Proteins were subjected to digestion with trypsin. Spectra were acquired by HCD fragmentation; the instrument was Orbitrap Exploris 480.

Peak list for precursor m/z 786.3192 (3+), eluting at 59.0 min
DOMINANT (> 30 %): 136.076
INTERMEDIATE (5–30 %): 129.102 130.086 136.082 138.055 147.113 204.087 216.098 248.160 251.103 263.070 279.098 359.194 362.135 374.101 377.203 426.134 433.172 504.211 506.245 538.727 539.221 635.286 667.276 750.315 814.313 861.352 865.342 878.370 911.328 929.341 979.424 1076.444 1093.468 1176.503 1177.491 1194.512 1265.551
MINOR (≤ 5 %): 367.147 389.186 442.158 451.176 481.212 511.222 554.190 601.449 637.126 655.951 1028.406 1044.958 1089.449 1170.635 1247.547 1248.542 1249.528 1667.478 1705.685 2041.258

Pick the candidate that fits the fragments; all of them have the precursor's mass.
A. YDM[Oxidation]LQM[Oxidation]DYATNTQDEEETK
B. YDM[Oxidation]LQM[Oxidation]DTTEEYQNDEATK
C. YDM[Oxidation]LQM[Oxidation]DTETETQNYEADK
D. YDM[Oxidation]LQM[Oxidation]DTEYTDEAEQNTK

A, that is, YDM[Oxidation]LQM[Oxidation]DYATNTQDEEETK. Matching b and y ions: 17 for A, 8 for B, 7 for C and 8 for D.

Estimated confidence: firm, 99%
Matched peaks: 147.113 y1, 248.160 y2, 377.203 y3, 506.245 y4, 635.286 y5, 750.315 y6, 878.370 y7, 979.424 y8, 1093.468 y9, 1194.512 y10, 1265.551 y11, 279.098 b2, 426.134 b3, 539.221 b4, 667.276 b5, 814.313 b6, 929.341 b7, 129.102 y1-H2O, 130.086 y1-NH3, 359.194 y3-H2O, 367.147 y6-NH3²⁺, 861.352 y7-NH3, 481.212 y8-H2O²⁺, 1076.444 y9-NH3, 538.727 y9-NH3²⁺, 1176.503 y10-H2O, 1177.491 y10-NH3, 1247.547 y11-H2O, 362.135 b3-CH4SO, 865.342 b7-CH4SO, 911.328 b7-H2O, 1028.406 b8-CH4SO, 251.103 a2, 511.222 a4, 216.098 internal TN, 263.070 internal DM[Oxidation], 389.186 internal M[Oxidation]LQ, 504.211 internal DM[Oxidation]LQ, 554.190 internal QM[Oxidation]DY, 136.076 immonium Y, 1248.542 y11-H2O isotope